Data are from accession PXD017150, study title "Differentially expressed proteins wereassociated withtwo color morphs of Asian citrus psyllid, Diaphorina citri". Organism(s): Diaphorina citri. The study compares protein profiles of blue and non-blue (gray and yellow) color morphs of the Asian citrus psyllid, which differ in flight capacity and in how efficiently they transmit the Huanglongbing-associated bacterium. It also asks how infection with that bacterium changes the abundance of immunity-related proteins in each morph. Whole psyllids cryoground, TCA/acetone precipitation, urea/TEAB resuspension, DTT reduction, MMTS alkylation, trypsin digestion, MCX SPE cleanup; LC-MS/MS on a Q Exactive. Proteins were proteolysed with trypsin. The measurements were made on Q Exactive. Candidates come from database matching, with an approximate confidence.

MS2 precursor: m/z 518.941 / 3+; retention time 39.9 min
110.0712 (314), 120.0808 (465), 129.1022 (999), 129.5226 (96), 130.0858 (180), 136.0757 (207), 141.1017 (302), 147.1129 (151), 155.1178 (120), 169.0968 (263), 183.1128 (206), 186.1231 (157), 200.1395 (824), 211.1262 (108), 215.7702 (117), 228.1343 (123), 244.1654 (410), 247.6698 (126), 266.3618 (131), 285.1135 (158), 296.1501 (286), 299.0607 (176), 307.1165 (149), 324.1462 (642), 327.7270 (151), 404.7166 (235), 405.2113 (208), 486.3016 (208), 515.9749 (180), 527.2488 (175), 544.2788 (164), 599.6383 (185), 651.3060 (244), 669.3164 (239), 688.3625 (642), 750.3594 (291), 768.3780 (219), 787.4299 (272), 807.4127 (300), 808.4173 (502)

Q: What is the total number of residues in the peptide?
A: Residues: 14.

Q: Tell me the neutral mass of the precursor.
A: Taking the proton mass 1.00728 off the m/z and then multiplying by 3 gives 1553.801 Da.

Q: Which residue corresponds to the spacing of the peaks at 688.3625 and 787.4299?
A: The spacing of 99.0674 matches valine (V), whose residue mass is 99.0684.

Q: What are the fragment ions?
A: 147.1129 y(1) +K; 244.1654 y(2) +P; 486.3016 y(5) +GGK; 688.3625 y(7) +SD; 787.4299 y(8) +V; 324.1462 b(2) +HW; 669.3164 b(5) +PFT; 768.3780 b(6) +V; 129.1022 y(1)-H2O; 130.0858 y(1)-NH3; 651.3060 b(5)-H2O; 296.1501 a(2); 186.1231 GK internal; 110.0712 immonium H; 120.0808 immonium F

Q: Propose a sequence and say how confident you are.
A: HWPFTVVSDGGKPK [near certain]

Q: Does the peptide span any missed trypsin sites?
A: No missed cleavages.

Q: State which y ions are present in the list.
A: y1, y2, y5, y7 and y8.

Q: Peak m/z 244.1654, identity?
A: Ion y(2) is the peak at m/z 244.1654: the last 2 residues (PK), charge 1+.

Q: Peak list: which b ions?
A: b2, b5 and b6.